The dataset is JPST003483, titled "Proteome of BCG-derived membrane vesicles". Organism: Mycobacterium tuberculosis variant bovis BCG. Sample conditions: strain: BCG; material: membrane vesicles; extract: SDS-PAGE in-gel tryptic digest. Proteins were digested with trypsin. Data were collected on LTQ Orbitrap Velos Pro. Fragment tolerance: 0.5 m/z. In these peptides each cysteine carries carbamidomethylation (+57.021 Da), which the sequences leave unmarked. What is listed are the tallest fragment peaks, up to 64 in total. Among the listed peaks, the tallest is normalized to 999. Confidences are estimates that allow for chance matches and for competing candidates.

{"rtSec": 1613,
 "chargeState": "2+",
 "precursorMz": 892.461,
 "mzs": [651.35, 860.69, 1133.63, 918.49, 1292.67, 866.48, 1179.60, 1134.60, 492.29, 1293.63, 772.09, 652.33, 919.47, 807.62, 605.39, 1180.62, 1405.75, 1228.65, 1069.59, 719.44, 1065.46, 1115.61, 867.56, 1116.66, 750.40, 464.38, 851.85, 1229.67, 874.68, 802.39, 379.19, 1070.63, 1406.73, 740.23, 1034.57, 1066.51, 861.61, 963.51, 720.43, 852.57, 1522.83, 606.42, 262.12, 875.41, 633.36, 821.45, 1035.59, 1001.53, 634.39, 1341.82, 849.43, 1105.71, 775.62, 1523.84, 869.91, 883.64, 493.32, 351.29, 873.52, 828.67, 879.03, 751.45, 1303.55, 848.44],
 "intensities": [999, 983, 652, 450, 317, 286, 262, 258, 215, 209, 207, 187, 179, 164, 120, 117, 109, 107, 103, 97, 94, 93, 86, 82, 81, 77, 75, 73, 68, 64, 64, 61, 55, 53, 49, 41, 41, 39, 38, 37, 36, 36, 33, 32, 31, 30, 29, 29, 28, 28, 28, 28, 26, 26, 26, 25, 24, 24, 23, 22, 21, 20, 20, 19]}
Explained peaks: 262.12 y2 +SR; 651.35 y5 +PYE; 750.40 y6 +V; 821.45 y7 +A; 918.49 y8 +P; 1065.46 y9 +M[Oxidation]; 1179.60 y10 +N; 1292.67 y11 +I; 1405.75 y12 +I; 772.09 y13^2+ +H; 807.62 y14^2+ +A; 379.19 b4; 492.29 b5 +I; 605.39 b6 +I; 719.44 b7 +N; 866.48 b8 +M[Oxidation]; 963.51 b9 +P; 1034.57 b10 +A; 1133.63 b11 +V; 1522.83 b14 +PYE; 633.36 y5-18; 848.44 b8-18; 849.43 b8-17; 1115.61 b11-18; 351.29 a4; 464.38 a5; 1105.71 a11; 883.64 parent-18^2+; 493.32 b5 M+1; 606.42 b6 M+1; 652.33 y5 M+1; 720.43 b7 M+1; 751.45 y6 M+1; 867.56 b8 M+1; 919.47 y8 M+1; 1035.59 b10 M+1; 1066.51 y9 M+1; 1116.66 b11-18 M+1; 1134.60 b11 M+1; 1180.62 y10 M+1; 1293.63 y11 M+1; 1406.73 y12 M+1; 1523.84 b14 M+1
Peptide candidates: {"AVAHIINM[Oxidation]PAVPYESR": "near certain, 99%"}
Modified residues: oxidation on M8 | Matched intensity: 76% | Bond coverage: 11 of 15 | Protein match: Alpha-1,4-glucan:maltose-1-phosphate maltosyltransferase (glgE, P9WQ17) | Protein positions: 679-694 | Species: Mycobacterium tuberculosis | Measured neutral mass: 1782.907 Da | Stretches of unproven order: A1-V2, P12-E14, S15-R16